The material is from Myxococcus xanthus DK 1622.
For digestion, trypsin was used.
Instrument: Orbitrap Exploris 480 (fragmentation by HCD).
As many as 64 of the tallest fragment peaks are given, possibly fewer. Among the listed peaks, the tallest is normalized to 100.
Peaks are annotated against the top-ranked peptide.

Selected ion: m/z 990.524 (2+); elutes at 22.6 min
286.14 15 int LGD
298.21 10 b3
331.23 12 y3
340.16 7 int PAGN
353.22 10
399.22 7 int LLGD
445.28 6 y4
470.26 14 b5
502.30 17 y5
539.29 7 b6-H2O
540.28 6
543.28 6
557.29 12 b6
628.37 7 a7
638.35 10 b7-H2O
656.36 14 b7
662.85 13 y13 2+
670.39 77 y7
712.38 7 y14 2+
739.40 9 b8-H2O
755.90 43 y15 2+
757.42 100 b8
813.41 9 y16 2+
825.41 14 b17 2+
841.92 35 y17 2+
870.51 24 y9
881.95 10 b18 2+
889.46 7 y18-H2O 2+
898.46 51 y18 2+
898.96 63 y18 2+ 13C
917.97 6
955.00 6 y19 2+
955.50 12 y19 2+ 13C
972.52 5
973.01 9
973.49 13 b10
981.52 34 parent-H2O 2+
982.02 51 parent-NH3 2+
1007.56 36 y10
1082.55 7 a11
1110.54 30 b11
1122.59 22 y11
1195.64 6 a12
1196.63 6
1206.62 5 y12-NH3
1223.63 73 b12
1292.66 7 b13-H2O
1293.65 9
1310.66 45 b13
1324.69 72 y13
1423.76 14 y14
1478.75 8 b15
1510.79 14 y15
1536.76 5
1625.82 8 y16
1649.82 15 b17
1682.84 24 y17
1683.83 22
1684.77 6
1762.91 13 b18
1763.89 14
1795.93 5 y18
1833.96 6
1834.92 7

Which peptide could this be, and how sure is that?
ALLGDSVTTDHISPAGNIAK
Estimated probability: 99%

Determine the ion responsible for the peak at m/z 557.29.
The signal at m/z 557.29 is annotated b6: the first 6 residues (ALLGDS), charge 1+.

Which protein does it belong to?
Aconitate hydratase (acnA, Q1DCK3), residues 683 to 702.

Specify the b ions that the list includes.
b3, b5, b6, b7, b8, b10, b11, b12, b13, b15, b17 and b18.